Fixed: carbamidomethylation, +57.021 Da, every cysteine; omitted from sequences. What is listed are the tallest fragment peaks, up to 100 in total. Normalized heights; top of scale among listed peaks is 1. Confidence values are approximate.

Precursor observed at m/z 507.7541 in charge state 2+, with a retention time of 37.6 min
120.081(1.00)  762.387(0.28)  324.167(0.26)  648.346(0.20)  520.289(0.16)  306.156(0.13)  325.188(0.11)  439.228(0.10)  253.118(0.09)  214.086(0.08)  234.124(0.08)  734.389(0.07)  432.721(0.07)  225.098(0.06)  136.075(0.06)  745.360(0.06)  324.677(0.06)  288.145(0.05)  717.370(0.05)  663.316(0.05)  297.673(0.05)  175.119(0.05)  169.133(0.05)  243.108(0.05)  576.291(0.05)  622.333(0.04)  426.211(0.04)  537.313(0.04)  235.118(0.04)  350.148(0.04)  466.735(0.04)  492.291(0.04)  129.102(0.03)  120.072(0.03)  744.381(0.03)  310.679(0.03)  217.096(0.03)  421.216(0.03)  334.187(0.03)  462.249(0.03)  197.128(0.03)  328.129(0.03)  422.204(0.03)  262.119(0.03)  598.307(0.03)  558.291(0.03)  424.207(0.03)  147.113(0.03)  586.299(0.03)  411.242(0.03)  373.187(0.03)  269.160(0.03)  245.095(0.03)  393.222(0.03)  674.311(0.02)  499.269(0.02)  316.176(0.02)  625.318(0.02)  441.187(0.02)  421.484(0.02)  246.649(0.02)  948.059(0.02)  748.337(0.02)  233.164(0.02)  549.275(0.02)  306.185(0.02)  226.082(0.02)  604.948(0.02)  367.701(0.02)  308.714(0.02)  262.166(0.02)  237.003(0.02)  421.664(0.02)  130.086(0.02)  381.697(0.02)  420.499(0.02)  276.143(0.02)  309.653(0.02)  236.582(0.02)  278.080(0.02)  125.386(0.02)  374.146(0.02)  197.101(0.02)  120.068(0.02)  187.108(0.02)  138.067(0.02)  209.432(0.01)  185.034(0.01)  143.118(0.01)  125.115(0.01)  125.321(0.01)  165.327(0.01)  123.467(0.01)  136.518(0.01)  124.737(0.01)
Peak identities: {"253.118": "y2", "187.108": "b2", "324.167": "b3", "421.216": "b4", "520.289": "b5", "648.346": "b6", "324.677": "b6(2+)", "762.387": "b7", "381.697": "b7(2+)", "674.311": "y6-NH3", "306.156": "b3-H2O", "744.381": "b7-H2O", "745.360": "b7-NH3", "373.187": "b7-NH3(2+)", "393.222": "a4", "492.291": "a5", "734.389": "a7", "169.133": "internal PV-CO", "197.101": "internal SH-CO", "197.128": "internal PV", "225.098": "internal SH", "234.124": "internal NF-CO", "235.118": "internal HP", "243.108": "internal QN", "262.119": "internal NF", "325.188": "internal PVQ", "334.187": "internal HPV", "439.228": "internal PVQN", "462.249": "internal HPVQ", "586.299": "internal PVQNF", "120.081": "immonium F"}
Sequences that fit: {"VSHPVQNFS": "very strong"}
Modifications: none; Calculated monoisotopic mass: 1013.4930 Da; Mass error: +0.6 ppm; Protein: Type 1 phosphatidylinositol 4,5-bisphosphate 4-phosphatase (PIP4P1, Q86T03); Location: 269-277

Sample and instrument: Material from Homo sapiens was analysed. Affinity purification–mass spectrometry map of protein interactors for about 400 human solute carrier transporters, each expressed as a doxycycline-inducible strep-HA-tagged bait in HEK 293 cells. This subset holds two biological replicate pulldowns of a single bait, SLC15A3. The sample: strain: HEK 293 Jump In T-REx; material: cells; genotype: overexpression of strep-HA-tagged SLC15A3; treatment: doxycycline induction; dose: 1 µg/mL doxycycline; time: 24 h induction; medium: high-glucose DMEM with 10% FBS; extract: StrepTactin affinity purification. Protease for the digest: trypsin. Tandem mass spectra were obtained on Q Exactive by means of HCD fragmentation.